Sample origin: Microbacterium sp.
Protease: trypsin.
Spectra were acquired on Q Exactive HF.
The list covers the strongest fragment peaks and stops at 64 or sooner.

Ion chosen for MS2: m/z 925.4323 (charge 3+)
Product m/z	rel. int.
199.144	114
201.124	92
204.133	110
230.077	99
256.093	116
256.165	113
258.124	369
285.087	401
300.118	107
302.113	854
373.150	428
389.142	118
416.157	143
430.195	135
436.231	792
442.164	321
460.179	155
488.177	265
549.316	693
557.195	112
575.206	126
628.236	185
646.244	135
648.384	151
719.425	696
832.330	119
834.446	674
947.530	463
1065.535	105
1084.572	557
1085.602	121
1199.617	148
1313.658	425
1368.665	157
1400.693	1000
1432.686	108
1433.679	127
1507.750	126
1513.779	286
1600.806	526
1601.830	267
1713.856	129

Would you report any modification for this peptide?
No modification to report.

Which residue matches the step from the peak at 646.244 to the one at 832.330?
The interval measures 186.086 and matches tryptophan (W), residue mass 186.079.

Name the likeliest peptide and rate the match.
DAWDSAWNDLSLSNDHLDAVIGGFR [98%]

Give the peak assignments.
{"y13": 1400.693, "internal WD": 302.113, "y4": 436.231, "y7": 719.425, "y5": 549.316, "y8": 834.446, "y15": 1600.806, "y9": 947.530, "b3": 373.150, "y12": 1313.658, "internal AW": 258.124, "y14": 1513.779, "b4": 488.177, "b6-H2O": 628.236, "a4": 460.179, "y6": 648.384, "y11": 1199.617, "internal WND": 416.157, "internal NDLS": 430.195, "b6": 646.244, "b5": 575.206, "b7": 832.330, "internal WDS": 389.142, "b5-H2O": 557.195, "internal ND": 230.077, "internal LS": 201.124}

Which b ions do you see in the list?
b3, b4, b5, b6 and b7.